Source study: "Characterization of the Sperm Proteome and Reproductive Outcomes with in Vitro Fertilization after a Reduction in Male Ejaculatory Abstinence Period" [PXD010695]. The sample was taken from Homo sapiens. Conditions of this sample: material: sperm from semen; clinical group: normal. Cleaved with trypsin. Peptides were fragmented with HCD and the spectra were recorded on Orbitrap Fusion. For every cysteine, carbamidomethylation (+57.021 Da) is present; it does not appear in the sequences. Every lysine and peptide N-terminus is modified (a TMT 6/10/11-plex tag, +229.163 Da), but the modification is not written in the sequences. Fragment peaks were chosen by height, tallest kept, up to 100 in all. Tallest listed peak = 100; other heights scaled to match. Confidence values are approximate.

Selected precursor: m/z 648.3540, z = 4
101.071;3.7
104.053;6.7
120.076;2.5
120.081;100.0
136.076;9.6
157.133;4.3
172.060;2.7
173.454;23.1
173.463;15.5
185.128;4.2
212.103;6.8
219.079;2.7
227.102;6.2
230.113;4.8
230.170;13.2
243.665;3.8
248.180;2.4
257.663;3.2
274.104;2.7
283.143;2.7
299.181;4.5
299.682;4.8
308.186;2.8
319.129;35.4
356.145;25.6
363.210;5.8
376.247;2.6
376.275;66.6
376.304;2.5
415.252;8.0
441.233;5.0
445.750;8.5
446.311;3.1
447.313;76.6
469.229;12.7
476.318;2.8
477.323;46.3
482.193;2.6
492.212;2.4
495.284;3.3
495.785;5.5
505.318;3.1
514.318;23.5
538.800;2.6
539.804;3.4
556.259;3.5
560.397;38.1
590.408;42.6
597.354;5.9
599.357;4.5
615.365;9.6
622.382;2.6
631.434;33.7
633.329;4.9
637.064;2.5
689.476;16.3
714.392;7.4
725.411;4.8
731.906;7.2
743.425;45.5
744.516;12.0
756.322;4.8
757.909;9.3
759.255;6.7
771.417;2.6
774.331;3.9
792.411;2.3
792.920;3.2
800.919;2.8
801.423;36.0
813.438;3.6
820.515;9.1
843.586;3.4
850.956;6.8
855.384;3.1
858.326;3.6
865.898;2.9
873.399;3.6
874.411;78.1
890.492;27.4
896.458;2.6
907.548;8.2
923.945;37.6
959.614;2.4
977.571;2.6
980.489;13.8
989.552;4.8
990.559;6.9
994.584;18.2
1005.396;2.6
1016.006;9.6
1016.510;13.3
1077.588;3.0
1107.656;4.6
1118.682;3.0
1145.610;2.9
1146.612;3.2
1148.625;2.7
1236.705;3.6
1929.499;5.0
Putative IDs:
1. NAVTQFVSSMSASADVLALAK, carrying a sodium ion in place of a proton (+21.982 Da) at an undetermined site 90%
Neutral mass: 2589.387 Da
Assigned peaks:
101.071 → Q immonium
104.053 → M immonium
120.081 → F immonium
157.133 → int LA-CO
185.128 → int LA
212.103 → int TQ-H2O
219.079 → int SM
230.113 → int TQ
230.170 → whole tag
376.275 → y1+
415.252 → b2+
447.313 → y2+
514.318 → b3+
560.397 → y3+
597.354 → b4-H2O+
615.365 → b4+
631.434 → y4+
714.392 → y12++
725.411 → b5-H2O+
743.425 → b5+
744.516 → y5+
757.909 → y13++
792.411 → y14-H2O++
801.423 → y14++
843.586 → y6+
850.956 → y15++
890.492 → b6+
989.552 → b7+
1145.610 → b9-H2O+
1146.612 → b9-H2O+ 13C